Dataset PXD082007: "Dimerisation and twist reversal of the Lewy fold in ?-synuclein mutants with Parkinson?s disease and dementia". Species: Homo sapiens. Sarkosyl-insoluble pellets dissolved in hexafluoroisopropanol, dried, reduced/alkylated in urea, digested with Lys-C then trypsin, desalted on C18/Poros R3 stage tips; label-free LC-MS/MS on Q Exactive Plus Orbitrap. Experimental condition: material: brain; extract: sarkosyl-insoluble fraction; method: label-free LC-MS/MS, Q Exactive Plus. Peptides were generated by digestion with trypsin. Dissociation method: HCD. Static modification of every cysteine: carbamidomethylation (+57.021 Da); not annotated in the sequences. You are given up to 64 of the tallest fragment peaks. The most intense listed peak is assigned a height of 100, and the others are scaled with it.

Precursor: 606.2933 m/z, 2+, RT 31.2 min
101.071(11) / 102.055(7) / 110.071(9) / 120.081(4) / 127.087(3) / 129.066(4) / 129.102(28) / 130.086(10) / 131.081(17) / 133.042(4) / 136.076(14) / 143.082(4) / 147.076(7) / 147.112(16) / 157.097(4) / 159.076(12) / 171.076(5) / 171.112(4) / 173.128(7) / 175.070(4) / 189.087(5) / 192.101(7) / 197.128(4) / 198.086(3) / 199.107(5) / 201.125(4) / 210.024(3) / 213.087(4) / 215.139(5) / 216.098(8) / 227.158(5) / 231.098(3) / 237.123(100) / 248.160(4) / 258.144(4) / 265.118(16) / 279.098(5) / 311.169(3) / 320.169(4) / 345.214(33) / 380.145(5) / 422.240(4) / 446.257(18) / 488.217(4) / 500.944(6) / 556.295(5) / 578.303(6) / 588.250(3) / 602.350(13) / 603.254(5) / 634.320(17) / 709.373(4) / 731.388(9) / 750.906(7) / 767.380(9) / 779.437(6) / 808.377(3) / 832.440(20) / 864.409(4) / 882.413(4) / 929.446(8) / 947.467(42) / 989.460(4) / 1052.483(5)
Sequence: TYDTEGVTPTK
Reliability: 0.99
Runners-up: nothing close
Modifications: none
Calculated mass: 1210.5717 Da
Matched intensity: 61%
Bond coverage: 8 of 10
Protein match: CB1 cannabinoid receptor-interacting protein 1 (CNRIP1, Q96F85)
Protein positions: 88-98
Protein's organism: Homo sapiens
Observed mass: 1210.572 Da
Specificity: one end was not made by the enzyme
Assigned peaks:
  102.055 immonium E
  129.102 y1-H2O
  130.086 y1-NH3
  136.076 immonium Y
  147.112 y1
  157.097 internal-GV
  171.112 internal-TP-CO
  173.128 internal-VT-CO
  199.107 internal-TP
  201.125 internal-VT
  213.087 internal-TE-H2O
  231.098 internal-TE
  237.123 a2
  248.160 y2
  258.144 internal-GVT
  265.118 b2
  279.098 internal-YD
  345.214 y3
  380.145 b3
  446.257 y4
  602.350 y6
  731.388 y7
  832.440 y8
  947.467 y9